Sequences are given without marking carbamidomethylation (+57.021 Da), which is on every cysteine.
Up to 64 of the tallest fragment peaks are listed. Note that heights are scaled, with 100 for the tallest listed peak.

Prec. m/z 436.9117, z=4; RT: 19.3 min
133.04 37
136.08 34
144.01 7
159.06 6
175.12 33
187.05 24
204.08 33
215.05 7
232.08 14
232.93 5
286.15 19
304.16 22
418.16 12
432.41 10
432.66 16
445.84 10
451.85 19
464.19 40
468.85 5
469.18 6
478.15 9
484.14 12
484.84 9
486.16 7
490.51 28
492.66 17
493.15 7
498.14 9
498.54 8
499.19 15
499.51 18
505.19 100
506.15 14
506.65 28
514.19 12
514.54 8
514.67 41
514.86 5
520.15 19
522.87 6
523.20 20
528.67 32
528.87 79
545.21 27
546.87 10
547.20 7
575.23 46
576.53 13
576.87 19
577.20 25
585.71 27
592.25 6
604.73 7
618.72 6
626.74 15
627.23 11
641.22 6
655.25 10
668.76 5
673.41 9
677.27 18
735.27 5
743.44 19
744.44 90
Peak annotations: no ion series assigned
Candidate peptides: no confident match
Neutral mass: 1743.618 Da

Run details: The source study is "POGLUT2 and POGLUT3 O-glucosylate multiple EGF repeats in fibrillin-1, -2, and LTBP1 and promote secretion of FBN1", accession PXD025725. Sample: Homo sapiens. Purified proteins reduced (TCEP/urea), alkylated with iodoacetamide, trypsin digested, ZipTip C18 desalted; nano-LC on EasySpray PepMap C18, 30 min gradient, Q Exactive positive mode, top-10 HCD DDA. Recorded for this sample: strain: HEK293T; material: recombinant protein purified from conditioned medium; genotype: POGLUT2 and POGLUT3 double knockout; protein: FBN1 N-terminal fragment. Cleavage enzyme: trypsin. Acquisition details: instrument Q Exactive, fragmentation HCD.